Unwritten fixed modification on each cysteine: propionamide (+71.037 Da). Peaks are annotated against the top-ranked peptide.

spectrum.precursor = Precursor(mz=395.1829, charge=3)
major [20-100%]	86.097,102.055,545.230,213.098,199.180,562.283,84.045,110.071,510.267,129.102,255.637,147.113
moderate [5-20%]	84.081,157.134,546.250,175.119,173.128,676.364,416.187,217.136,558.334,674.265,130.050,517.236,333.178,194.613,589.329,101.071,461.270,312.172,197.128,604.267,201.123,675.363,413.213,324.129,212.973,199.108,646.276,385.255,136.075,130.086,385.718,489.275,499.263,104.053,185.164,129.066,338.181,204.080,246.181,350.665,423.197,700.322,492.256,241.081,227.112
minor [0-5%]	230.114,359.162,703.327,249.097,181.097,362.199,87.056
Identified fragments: 84.045 (imm. E-H2O), 102.055 (imm. E), 110.071 (imm. H), 213.098 (y2), 227.112 (b2-NH3), 255.637 (y5^2), 312.172 (y3), 338.181 (internal TVH), 359.162 (b3), 413.213 (y4), 416.187 (b4), 492.256 (y5-H2O), 510.267 (y5), 517.236 (a5), 545.230 (b5), 546.250 (b10-NH3^2), 646.276 (a6), 674.265 (b6)
Putative peptide: SRDGEEPTVHG
How sure: very strong
Modified residues: none
Monoisotopic mass: 1182.5265 Da
Precursor error: +0.3 ppm
Cleavages seen: 7 of 10
Neutral mass: 1182.527 Da
Residues the ladder does not order: S1-D3, H10-G11

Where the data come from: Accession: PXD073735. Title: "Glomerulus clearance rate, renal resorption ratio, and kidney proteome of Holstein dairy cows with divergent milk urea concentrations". The sample under study is from Bos taurus. The sample: strain: German Holstein; material: kidney cortex and medulla; medium: total mixed ration, 15% crude protein. For digestion, trypsin was used. Recorded on Q Exactive HF.